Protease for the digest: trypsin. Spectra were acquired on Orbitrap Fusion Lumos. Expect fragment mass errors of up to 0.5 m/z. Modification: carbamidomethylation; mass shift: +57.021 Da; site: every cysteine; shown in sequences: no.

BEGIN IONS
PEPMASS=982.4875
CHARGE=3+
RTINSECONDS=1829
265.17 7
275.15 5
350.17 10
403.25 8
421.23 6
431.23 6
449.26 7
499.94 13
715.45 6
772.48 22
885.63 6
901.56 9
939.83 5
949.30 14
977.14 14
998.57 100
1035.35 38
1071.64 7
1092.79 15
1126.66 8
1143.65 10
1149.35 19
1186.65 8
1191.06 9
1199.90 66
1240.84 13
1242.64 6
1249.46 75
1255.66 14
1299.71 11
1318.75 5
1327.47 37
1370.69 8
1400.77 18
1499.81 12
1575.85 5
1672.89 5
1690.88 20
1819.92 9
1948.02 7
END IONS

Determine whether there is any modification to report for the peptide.
No, none to report.

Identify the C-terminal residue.
Residue: arginine (R).

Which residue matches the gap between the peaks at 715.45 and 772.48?
That is a gap of 57.03, so it matches glycine (G) (residue mass 57.02).

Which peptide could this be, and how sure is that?
1. EYGVVTLDGDRVTGIDEKPEGPVETNR, probability 99%

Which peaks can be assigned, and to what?
265.17: a2 | 275.15: b2-H2O | 350.17: b3 | 421.23: a4 | 431.23: b4-H2O | 449.26: b4 | 499.94: y9++ | 715.45: y6 | 772.48: y7 | 901.56: y8 | 949.30: y17++ | 998.57: y9 | 1035.35: y19++ | 1092.79: y20++ | 1126.66: y10 | 1149.35: y21++ | 1191.06: y22-NH3++ or y22-H2O++ | 1199.90: y22++ | 1249.46: y23++ | 1255.66: y11 | 1327.47: y25++ | 1370.69: y12 | 1575.85: b15 | 1672.89: b16-H2O | 1690.88: b16 | 1819.92: b17 | 1948.02: b18

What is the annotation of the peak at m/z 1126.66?
The ion y10 gives the peak at m/z 1126.66; it corresponds to the last 10 residues (KPEGPVETNR), charge 1+.